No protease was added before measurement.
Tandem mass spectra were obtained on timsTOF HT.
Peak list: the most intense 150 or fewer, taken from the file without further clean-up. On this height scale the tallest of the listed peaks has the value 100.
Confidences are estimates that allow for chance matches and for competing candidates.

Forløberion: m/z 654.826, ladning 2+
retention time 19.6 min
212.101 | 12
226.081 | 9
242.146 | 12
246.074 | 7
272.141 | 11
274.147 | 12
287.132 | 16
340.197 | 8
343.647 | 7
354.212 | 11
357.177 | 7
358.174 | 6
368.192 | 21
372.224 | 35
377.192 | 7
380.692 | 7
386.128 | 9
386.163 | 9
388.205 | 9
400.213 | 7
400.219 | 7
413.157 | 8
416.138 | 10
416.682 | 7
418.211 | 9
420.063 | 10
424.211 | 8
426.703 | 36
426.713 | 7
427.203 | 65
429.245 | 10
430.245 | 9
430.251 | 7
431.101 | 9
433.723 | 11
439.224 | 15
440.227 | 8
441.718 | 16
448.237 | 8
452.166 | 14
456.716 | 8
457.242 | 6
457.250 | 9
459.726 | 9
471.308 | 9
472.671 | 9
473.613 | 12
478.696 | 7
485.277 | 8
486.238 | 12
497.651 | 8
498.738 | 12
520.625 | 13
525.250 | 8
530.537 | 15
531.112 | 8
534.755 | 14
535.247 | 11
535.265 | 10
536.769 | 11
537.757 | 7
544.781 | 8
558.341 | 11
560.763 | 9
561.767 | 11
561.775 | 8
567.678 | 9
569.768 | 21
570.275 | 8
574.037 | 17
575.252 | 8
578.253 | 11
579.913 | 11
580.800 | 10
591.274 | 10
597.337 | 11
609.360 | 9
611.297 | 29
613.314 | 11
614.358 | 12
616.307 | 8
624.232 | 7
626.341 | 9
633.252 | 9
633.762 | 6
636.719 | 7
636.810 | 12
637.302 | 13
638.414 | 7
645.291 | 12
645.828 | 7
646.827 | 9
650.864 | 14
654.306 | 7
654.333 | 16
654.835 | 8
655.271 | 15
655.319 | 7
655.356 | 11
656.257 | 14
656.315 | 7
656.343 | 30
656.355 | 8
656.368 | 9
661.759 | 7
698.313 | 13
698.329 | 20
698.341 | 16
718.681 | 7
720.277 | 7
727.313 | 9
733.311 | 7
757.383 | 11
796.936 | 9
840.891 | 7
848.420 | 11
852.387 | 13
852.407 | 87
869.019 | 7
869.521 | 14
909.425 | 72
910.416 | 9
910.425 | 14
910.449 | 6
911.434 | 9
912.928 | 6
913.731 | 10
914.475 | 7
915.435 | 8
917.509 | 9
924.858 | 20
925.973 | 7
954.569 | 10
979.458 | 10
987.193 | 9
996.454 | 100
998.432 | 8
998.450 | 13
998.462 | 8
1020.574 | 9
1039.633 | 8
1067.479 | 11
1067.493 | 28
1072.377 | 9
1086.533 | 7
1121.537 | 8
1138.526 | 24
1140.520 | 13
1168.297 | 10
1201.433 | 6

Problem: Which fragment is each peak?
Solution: [(377.192, "y3 +RAM"), (611.297, "y5 +SF"), (698.329, "y6 +S"), (852.407, "y8 +PG"), (426.703, "y8^2+"), (909.425, "y9 +G"), (996.454, "y10 +S"), (498.738, "y10^2+"), (1067.493, "y11 +A"), (1138.526, "y12 +A"), (569.768, "y12^2+"), (242.146, "b3 +AVA"), (400.219, "b5 +AS"), (457.242, "b6 +G"), (698.341, "b9 +PGS"), (544.781, "b12^2+ +SFR"), (525.250, "y11-H2O^2+"), (560.763, "y12-H2O^2+"), (439.224, "b6-H2O"), (372.224, "a5"), (429.245, "a6"), (645.828, "p-H2O^2+"), (212.101, "int. GPG"), (440.227, "b6-H2O iso1"), (570.275, "y12^2+ iso1"), (910.425, "y9 iso1"), (911.434, "y9 iso2")]

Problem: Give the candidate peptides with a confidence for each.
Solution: AVAASGPGSSFRAM (0.99)

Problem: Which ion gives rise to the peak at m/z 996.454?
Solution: m/z 996.454 is labelled y10, which refers to the last 10 residues (SGPGSSFRAM), charge 1+.